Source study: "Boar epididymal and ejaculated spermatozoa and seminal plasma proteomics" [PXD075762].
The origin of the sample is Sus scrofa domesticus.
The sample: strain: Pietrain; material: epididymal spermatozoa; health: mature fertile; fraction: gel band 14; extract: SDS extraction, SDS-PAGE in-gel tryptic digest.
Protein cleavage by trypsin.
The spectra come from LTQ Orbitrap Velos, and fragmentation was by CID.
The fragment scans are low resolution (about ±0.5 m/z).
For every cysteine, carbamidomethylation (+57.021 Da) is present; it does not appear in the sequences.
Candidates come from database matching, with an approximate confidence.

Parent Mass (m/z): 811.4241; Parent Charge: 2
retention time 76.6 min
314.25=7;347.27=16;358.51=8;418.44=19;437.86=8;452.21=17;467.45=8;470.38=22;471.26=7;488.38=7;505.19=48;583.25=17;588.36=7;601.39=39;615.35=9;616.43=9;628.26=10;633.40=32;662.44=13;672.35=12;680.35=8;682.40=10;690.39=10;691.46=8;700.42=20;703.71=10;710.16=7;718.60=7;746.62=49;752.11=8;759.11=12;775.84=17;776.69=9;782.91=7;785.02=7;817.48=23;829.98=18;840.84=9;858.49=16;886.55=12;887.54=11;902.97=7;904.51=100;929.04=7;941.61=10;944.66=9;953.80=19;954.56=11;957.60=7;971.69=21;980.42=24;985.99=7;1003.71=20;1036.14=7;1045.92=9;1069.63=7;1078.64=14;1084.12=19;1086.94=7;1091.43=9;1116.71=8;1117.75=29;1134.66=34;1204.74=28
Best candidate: SVSTLMVSALQSGWR
Est. probability: 99%
Modifications: none | Chemical formula: C70H116N20O22S | Theoretical neutral mass: 1620.8294 Da | Precursor mass error: +2.6 ppm | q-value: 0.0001 | Measured neutral mass: 1620.834 Da
Matched peaks:
- 418.44: y3+
- 505.19: y4+
- 633.40: y5+
- 746.62: y6+
- 817.48: y7+
- 904.51: y8+
- 1003.71: y9+
- 1134.66: y10+
- 1117.75: b11+
- 1204.74: b12+
- 886.55: y8-H2O+
- 1116.71: y10-H2O+
- 470.38: b5-H2O+
- 601.39: b6-H2O+
- 700.42: b7-H2O+
- 858.49: b9-H2O+
- 971.69: b10-H2O+
- 347.27: a4+
- 615.35: y5-H2O+ or y11-H2O++
- 471.26: b5-H2O+ isotope